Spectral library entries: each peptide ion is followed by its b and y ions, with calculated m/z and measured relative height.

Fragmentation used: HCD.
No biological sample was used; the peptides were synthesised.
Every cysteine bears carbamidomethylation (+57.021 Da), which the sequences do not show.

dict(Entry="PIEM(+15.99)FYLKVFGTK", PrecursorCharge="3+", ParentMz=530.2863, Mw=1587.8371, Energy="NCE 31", mz=[147.11, 211.14, 248.16, 305.18, 340.19, 396.75, 452.25, 478.28, 487.22, 551.32, 551.82, 569.30, 625.34, 634.29, 679.41, 689.86, 746.40, 792.50, 797.35, 910.44, 955.56, 1102.63], y=[0.368, 0.474, 0.105, 0.211, 0.105, 0.079, 0.395, 0.079, 0.211, 0.526, 0.132, 0.026, 0.263, 0.342, 0.579, 1.000, 0.710, 0.368, 0.184, 0.105, 0.184, 0.184], ion=["y1+", "b2+", "y2+", "y3+", "b3+", "y7++", "y4+", "y8++", "b4+", "y5+", "y9++", "b9++", "y10++", "b5+", "y6+", "y11++", "y12++", "y7+", "b6+", "b7+", "y8+", "y9+"])

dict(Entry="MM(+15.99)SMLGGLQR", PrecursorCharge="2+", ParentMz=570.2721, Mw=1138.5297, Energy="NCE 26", mz=[175.12, 279.08, 303.18, 366.12, 416.26, 473.28, 497.16, 504.75, 530.30, 610.24, 643.39, 774.43, 837.37, 861.46, 1008.50], y=[0.050, 0.430, 0.050, 0.160, 0.020, 0.090, 0.090, 0.160, 0.540, 0.070, 0.370, 0.160, 0.010, 1.000, 0.080], ion=["y1+", "b2+", "y2+", "b3+", "y3+", "y4+", "b4+", "y9++", "y5+", "b5+", "y6+", "y7+", "b8+", "y8+", "y9+"])

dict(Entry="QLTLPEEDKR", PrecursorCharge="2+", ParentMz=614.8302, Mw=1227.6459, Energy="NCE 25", mz=[175.12, 242.15, 303.21, 343.20, 387.19, 418.24, 443.74, 456.28, 494.26, 547.28, 550.80, 676.33, 773.38, 886.46, 926.45, 987.51, 1100.59], y=[0.060, 0.230, 0.320, 0.130, 0.150, 0.020, 0.050, 0.060, 0.080, 0.040, 0.040, 0.030, 1.000, 0.140, 0.040, 0.430, 0.010], ion=["y1+", "b2+", "y2+", "b3+", "y6++", "y3+", "y7++", "b4+", "y8++", "y4+", "y9++", "y5+", "y6+", "y7+", "b8+", "y8+", "y9+"])

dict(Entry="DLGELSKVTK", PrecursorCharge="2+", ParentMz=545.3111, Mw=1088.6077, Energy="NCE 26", mz=[147.11, 229.12, 248.16, 286.14, 338.22, 347.23, 402.74, 415.18, 431.26, 472.26, 475.32, 487.80, 528.27, 562.36, 615.30, 675.44, 743.39, 804.48, 842.46, 861.50, 943.51], y=[0.160, 0.560, 0.180, 0.220, 0.030, 0.080, 0.050, 0.230, 0.930, 0.010, 0.070, 0.590, 0.080, 0.350, 0.020, 0.410, 0.020, 0.130, 0.090, 1.000, 0.080], ion=["y1+", "b2+", "y2+", "b3+", "y6++", "y3+", "y7++", "b4+", "y8++", "b9++", "y4+", "y9++", "b5+", "y5+", "b6+", "y6+", "b7+", "y7+", "b8+", "y8+", "b9+"])

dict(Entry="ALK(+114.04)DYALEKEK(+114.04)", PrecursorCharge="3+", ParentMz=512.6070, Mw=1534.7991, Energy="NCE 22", mz=[185.13, 261.16, 380.71, 388.70, 390.20, 416.23, 427.27, 445.24, 518.29, 542.29, 555.28, 638.33, 647.34, 676.35, 705.36, 732.89, 760.42, 776.39, 831.46, 889.48], y=[0.190, 0.130, 0.420, 0.250, 0.050, 0.080, 0.120, 0.140, 0.300, 0.080, 0.070, 0.090, 1.000, 0.730, 0.260, 0.060, 0.590, 0.890, 0.110, 0.080], ion=["b2+", "y1+", "y5++", "b6++", "y2+", "y6++", "b3+", "b7++", "y3+", "b4+", "y8++", "b10++", "y4+", "y9++", "b5+", "y10++", "y5+", "b6+", "y6+", "b7+"])

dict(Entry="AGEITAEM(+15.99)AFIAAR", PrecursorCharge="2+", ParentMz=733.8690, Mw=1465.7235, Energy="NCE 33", mz=[129.07, 175.12, 246.16, 258.11, 317.19, 371.19, 398.21, 430.28, 462.73, 472.24, 498.25, 543.28, 548.78, 577.35, 648.38, 672.32, 795.42, 890.39, 924.46, 995.50, 1037.46, 1096.55, 1209.63], y=[0.280, 0.130, 0.100, 1.000, 0.300, 0.080, 0.020, 0.180, 0.020, 0.080, 0.030, 0.030, 0.020, 0.200, 0.240, 0.010, 0.180, 0.020, 0.310, 0.370, 0.010, 0.510, 0.050], ion=["b2+", "y1+", "y2+", "b3+", "y3+", "b4+", "y7++", "y4+", "y8++", "b5+", "y9++", "b6+", "y10++", "y5+", "y6+", "b7+", "y7+", "b9+", "y8+", "y9+", "b10+", "y10+", "y11+"])

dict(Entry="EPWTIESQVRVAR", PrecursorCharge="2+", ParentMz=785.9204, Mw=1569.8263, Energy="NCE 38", mz=[175.12, 227.10, 246.16, 345.22, 408.25, 413.18, 472.77, 501.33, 514.23, 529.31, 579.83, 600.39, 627.31, 672.87, 721.40, 728.45, 815.48, 944.53, 1057.61, 1158.66, 1226.62, 1325.68, 1344.74, 1396.72], y=[0.460, 0.100, 0.090, 0.140, 0.160, 0.040, 0.020, 0.030, 0.040, 0.050, 0.100, 0.020, 0.020, 0.130, 1.000, 0.030, 0.140, 0.120, 0.100, 0.120, 0.020, 0.020, 0.050, 0.050], ion=["y1+", "b2+", "y2+", "y3+", "y7++", "b3+", "y8++", "y4+", "b4+", "y9++", "y10++", "y5+", "b5+", "y11++", "y12++", "y6+", "y7+", "y8+", "y9+", "y10+", "b10+", "b11+", "y11+", "b12+"])

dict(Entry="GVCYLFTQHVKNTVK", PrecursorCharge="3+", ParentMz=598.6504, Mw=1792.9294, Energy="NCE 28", mz=[147.11, 157.10, 246.18, 317.13, 347.23, 413.25, 461.27, 480.19, 527.80, 589.37, 601.34, 657.88, 688.44, 724.36, 739.41, 819.43, 825.49, 953.55, 1054.60, 1201.67], y=[0.100, 0.210, 0.020, 0.210, 0.020, 0.040, 0.020, 0.010, 0.130, 0.050, 0.470, 0.590, 0.030, 0.030, 0.690, 1.000, 0.070, 0.010, 0.050, 0.030], ion=["y1+", "b2+", "y2+", "b3+", "y3+", "y7++", "y4+", "b4+", "y9++", "y5+", "y10++", "y11++", "y6+", "b12++", "y12++", "y13++", "y7+", "y8+", "y9+", "y10+"])

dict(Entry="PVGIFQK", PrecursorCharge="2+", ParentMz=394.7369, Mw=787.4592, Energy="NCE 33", mz=[147.11, 197.13, 254.15, 268.17, 275.17, 367.23, 422.24, 514.30, 535.32, 592.35, 691.41], y=[0.420, 0.360, 0.500, 0.010, 0.400, 0.300, 0.740, 0.080, 0.080, 1.000, 0.640], ion=["y1+", "b2+", "b3+", "y4++", "y2+", "b4+", "y3+", "b5+", "y4+", "y5+", "y6+"])

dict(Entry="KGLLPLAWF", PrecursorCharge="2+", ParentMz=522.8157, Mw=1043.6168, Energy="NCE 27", mz=[166.09, 299.21, 347.24, 352.17, 412.29, 423.20, 440.28, 509.34, 622.43, 633.34, 693.47, 879.55], y=[0.450, 0.020, 0.010, 0.220, 0.180, 0.020, 0.040, 0.020, 0.140, 0.100, 1.000, 0.520], ion=["y1+", "b3+", "b7++", "y2+", "b4+", "y3+", "b8++", "b5+", "b6+", "y5+", "b7+", "b8+"])